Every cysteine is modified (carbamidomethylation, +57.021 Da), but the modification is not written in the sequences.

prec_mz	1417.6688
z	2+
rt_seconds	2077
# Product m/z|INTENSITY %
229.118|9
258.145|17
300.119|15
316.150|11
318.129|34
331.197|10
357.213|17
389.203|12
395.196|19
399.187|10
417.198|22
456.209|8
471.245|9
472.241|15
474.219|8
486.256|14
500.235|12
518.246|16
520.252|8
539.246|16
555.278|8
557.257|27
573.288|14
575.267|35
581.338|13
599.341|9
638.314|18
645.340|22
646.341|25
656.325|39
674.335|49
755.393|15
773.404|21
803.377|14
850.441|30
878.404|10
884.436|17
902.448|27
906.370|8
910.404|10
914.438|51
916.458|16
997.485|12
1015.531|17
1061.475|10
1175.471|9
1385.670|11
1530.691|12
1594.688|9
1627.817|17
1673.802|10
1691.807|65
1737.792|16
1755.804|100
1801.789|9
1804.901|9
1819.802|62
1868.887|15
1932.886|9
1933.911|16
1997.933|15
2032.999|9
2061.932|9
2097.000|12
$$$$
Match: TTDVTGVVELPQGTEM[Dioxidation]VMPGDHITM[Oxidation]K
How sure: speculative, 20%
Also possible: TTDVTGVVELPQGTEMVM[Dioxidation]PGDHITM[Oxidation]K [speculative, 20%]; anything else [tentative, 60%]
Measured neutral mass: 2833.323 Da
Ion assignments for the leading candidate:
229.118 → int VE
258.145 → int VTG
300.119 → b3-H2O
316.150 → int TDV
318.129 → b3
331.197 → y3-CH4SO
357.213 → int VTGV
389.203 → a4
395.196 → y3
399.187 → b4-H2O
417.198 → b4
500.235 → b5-H2O
518.246 → b5
520.252 → int PGDHI
557.257 → b6-H2O
575.267 → b6
581.338 → y5-CH4SO
645.340 → y5
646.341 → a7
656.325 → b7-H2O
674.335 → b7
755.393 → b8-H2O
773.404 → b8
850.441 → y8-CH4SO
878.404 → y16-CH4SO(2+)
884.436 → b9-H2O
902.448 → b9
910.404 → y16(2+)
914.438 → y8
1015.531 → b10
1385.670 → parent-CH4SO(2+)
1530.691 → y14-CH4SO
1594.688 → y14
1755.804 → y16-CH4SO
1801.789 → y16-H2O
1819.802 → y16
1868.887 → y17-CH4SO
1932.886 → y17
1997.933 → y18-CH4SO
2061.932 → y18
2097.000 → y19-CH4SO

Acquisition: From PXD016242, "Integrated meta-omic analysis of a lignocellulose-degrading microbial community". The sample: organism: SEM1b microbial consortium (Ruminiclostridium thermocellum, Coprothermobacter proteolyticus, Methanothermobacter thermautotrophicus and others); material: cells from culture; medium: spruce cellulose medium; time: 23 h. Proteins were subjected to digestion with trypsin. MS instrument: Q Exactive | fragmentation: HCD.